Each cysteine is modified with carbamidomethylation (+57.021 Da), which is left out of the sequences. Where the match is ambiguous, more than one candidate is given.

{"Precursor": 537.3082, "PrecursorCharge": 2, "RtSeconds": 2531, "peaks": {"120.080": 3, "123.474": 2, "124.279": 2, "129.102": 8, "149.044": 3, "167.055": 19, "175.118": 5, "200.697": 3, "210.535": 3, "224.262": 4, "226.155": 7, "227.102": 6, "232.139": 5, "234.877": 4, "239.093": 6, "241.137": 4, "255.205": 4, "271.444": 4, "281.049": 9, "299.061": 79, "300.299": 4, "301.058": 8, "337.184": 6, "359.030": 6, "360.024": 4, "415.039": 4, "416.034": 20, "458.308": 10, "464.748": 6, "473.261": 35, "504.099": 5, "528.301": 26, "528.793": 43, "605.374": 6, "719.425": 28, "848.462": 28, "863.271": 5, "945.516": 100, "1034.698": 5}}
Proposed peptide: KPENFLIGR
Estimated probability: 0.99
Modifications: none; Monoisotopic mass: 1072.6029 Da; Mass error: -1.0 ppm; Backbone bonds with an ion: 7 of 8; Residues whose order the peaks leave open: none
Annotated peaks: {"120.080": "Imm-F", "175.118": "y1", "226.155": "b2", "227.102": "int. PE", "232.139": "y2", "337.184": "b3-H2O", "458.308": "y4", "464.748": "y8-NH3^2", "473.261": "y8^2", "528.301": "parent-H2O^2", "528.793": "parent-NH3^2", "605.374": "y5", "719.425": "y6", "848.462": "y7", "945.516": "y8"}

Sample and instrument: The material is from Homo sapiens. These are HCD spectra.